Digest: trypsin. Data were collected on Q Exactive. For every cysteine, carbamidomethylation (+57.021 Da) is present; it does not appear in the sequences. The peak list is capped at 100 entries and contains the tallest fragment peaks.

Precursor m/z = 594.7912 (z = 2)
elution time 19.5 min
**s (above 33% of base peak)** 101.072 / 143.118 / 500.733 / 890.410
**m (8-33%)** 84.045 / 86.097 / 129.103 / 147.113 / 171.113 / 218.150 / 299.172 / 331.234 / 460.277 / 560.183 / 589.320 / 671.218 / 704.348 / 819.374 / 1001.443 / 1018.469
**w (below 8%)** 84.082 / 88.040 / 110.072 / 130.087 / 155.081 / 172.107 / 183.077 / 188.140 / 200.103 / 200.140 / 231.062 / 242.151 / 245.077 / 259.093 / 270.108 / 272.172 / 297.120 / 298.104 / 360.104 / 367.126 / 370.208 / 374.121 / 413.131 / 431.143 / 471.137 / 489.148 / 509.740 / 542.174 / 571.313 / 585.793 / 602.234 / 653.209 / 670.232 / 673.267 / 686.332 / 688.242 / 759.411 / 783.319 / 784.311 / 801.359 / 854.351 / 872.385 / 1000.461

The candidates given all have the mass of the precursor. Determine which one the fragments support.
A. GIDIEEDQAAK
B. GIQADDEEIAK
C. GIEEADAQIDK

GIQADDEEIAK, listed as B. Matches (b and y ions) = 5 for A, 13 for B and 4 for C.

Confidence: 99%
Peak annotations:
* 143.118 = a2
* 101.072 = immonium Q
* 890.410 = y8
* 500.733 = y9-H2O^2+
* 171.113 = b2
* 819.374 = y7
* 218.150 = y2
* 299.172 = b3
* 84.045 = immonium E-H2O
* 1001.443 = y9-NH3
* 86.097 = immonium L/I
* 147.113 = y1
* 1018.469 = y9
* 589.320 = y5
* 704.348 = y6
* 331.234 = y3
* 129.103 = y1-H2O
* 460.277 = y4
* 130.087 = y1-NH3
* 489.148 = internal DDEE
* 374.121 = internal DEE
* 84.082 = immonium K-NH3
* 1000.461 = y9-H2O
* 200.103 = internal QA
* 172.107 = internal QA-CO
* 231.062 = internal DD
* 88.040 = immonium D
* 245.077 = internal DE
* 200.140 = y2-H2O
* 801.359 = y7-H2O
* 370.208 = b4
* 571.313 = y5-H2O
* 360.104 = internal DDE
* 431.143 = internal ADDE
* 242.151 = internal IQ
* 686.332 = y6-H2O
* 509.740 = y9^2+
* 259.093 = internal EE